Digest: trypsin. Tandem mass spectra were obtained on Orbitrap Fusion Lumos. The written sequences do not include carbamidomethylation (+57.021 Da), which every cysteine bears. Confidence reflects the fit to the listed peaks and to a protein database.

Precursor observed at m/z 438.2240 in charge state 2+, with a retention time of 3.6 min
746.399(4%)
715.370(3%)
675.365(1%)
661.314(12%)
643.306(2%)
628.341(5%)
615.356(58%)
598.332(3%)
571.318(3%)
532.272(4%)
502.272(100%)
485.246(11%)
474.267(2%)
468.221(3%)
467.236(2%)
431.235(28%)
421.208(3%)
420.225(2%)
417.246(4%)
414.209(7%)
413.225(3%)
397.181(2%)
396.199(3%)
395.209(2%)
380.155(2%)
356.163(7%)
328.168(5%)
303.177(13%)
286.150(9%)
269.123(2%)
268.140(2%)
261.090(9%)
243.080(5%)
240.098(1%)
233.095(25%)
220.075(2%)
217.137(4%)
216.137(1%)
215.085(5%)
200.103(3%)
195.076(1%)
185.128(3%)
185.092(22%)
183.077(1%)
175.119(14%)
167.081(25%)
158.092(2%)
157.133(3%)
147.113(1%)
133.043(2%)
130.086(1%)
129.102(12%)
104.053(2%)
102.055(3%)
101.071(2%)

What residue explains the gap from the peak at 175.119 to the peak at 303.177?
The distance between the peaks is 128.058, which fits the residue mass of glutamine (Q), 128.059.

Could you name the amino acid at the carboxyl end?
Arginine, R.

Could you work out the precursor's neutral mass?
It is 874.433 Da, since (m/z − 1.00728) × 2 gives that value.

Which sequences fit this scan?
1. EMIAQQR: 0.99

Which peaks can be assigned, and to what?
175.119 [y1]; 303.177 [y2]; 431.235 [y3]; 502.272 [y4]; 615.356 [y5]; 746.399 [y6]; 261.090 [b2]; 158.092 [y1-NH3]; 286.150 [y2-NH3]; 413.225 [y3-H2O]; 414.209 [y3-NH3]; 485.246 [y4-NH3]; 598.332 [y5-NH3]; 243.080 [b2-H2O]; 356.163 [b3-H2O]; 102.055 [a1]; 233.095 [a2]; 157.133 [int IA-CO]; 185.128 [int IA]; 200.103 [int AQ]; 101.071 [immonium Q]; 104.053 [immonium M]

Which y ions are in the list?
y1, y2, y3, y4, y5 and y6.

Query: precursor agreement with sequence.
Theoretical m/z 438.2238; mass error +0.4 ppm.

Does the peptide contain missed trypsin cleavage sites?
Zero.